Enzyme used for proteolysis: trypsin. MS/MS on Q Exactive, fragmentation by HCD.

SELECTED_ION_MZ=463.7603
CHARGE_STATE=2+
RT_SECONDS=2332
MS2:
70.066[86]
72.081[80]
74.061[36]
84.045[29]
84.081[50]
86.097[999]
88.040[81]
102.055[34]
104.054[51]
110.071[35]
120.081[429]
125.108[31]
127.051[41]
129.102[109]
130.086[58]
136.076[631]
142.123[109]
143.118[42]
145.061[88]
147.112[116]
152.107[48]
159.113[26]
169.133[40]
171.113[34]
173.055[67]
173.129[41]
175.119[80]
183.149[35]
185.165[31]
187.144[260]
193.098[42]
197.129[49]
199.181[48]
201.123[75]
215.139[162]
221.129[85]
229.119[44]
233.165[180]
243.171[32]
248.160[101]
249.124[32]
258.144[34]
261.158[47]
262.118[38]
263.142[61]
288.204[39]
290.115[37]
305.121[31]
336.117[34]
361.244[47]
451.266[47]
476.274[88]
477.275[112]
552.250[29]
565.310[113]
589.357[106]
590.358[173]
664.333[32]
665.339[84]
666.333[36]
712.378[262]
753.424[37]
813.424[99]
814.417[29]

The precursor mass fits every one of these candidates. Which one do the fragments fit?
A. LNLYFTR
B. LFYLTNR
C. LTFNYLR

LTFNYLR (C).

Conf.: high, 99%
Fragment matches:
- T immonium, 74.061
- L/I immonium, 86.097
- F immonium, 120.081
- Y immonium, 136.076
- y1, 175.119
- a2, 187.144
- b2-18, 197.129
- b2, 215.139
- internal TF-28, 221.129
- internal TF, 249.124
- internal FN, 262.118
- y2, 288.204
- y3, 451.266
- y4, 565.310
- y5, 712.378
- y6, 813.424